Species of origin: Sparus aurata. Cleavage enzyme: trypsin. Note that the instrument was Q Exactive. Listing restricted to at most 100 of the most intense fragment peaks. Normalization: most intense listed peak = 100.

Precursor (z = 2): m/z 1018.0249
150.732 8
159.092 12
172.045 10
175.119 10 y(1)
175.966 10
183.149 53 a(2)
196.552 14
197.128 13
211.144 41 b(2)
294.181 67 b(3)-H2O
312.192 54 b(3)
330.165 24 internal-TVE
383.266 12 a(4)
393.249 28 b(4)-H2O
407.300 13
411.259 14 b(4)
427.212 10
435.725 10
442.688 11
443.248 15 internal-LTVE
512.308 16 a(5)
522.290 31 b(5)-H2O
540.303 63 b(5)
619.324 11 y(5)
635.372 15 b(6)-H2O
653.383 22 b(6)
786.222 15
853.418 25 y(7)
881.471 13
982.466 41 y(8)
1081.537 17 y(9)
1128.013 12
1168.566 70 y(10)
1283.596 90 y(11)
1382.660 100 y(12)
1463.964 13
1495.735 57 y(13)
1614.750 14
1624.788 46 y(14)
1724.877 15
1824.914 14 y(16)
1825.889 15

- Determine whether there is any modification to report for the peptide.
  No modifications to list.

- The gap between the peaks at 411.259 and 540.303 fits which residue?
  Taking the difference yields 129.044, in agreement with glutamate (E), residue mass 129.043.

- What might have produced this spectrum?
  PLTVEIVDSVEAYAEMLR
Certainty: almost certain, 99%

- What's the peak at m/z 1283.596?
  m/z 1283.596 represents y(11), namely the last 11 residues (DSVEAYAEMLR), charge 1+.

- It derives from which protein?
  Phosphoglucomutase 1 (efcab7, A0A671W646), residues 264 to 281 (other genes whose proteins hold it: 1).